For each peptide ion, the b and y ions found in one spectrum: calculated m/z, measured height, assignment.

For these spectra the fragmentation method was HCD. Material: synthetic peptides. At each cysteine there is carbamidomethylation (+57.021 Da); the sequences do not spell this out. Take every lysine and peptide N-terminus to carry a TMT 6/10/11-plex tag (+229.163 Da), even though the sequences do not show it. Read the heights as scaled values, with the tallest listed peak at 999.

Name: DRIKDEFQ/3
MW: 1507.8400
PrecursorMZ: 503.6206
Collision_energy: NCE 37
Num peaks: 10
147.076 999 y1
251.153 400 b2^2+
294.145 466 y2
345.197 400 b1
501.298 67 b2
543.837 599 b5^2+
582.832 400 y7^2+
608.359 266 b6^2+
681.893 200 b7^2+
1008.556 67 y6

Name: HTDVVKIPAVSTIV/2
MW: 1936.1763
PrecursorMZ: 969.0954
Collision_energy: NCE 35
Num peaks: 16
231.170 80 y2
367.229 330 b1
468.277 110 b2
583.304 559 b3
626.395 999 b7^2+
674.921 100 b8^2+
682.372 180 b4
686.408 80 y7
710.440 779 b9^2+
759.974 609 b10^2+
781.441 190 b5
803.490 400 b11^2+
854.014 330 b12^2+
910.556 140 b13^2+
1138.698 230 b6
1251.782 180 b7

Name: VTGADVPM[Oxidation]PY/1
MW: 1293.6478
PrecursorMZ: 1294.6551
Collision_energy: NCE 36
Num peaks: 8
279.134 90 y2
329.239 120 b1
430.286 50 b2
487.308 60 b3
558.345 70 b4
673.372 999 b5
772.440 140 b6
869.493 50 b7

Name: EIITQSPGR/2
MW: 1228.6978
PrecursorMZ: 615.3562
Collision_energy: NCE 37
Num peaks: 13
175.119 440 y1
329.193 330 y3
359.213 909 b1
416.225 160 y4
472.297 879 b2
585.381 819 b3
645.331 480 y6
686.429 490 b4
758.416 699 y7
814.487 719 b5
871.500 999 y8
901.519 779 b6
1055.593 430 b8

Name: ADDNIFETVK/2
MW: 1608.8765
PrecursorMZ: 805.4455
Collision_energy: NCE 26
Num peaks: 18
301.207 180 b1
376.276 729 y1
416.234 470 b2
475.344 220 y2
531.261 999 b3
576.392 390 y3
645.304 140 b4
705.434 220 y4
758.388 310 b5
852.503 440 y5
905.457 180 b6
965.587 100 y6
1034.499 310 b7
1079.630 669 y7
1135.547 70 b8
1194.657 280 y8
1234.615 230 b9
1309.684 100 y9

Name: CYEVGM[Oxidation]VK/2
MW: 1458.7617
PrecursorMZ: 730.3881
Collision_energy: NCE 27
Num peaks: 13
376.276 999 y1
390.201 549 b1
475.344 210 y2
553.264 250 b2
622.380 80 y3
679.401 450 y4
682.307 799 b3
778.469 430 y5
781.375 539 b4
838.397 140 b5
907.512 120 y6
985.432 120 b6
1070.575 180 y7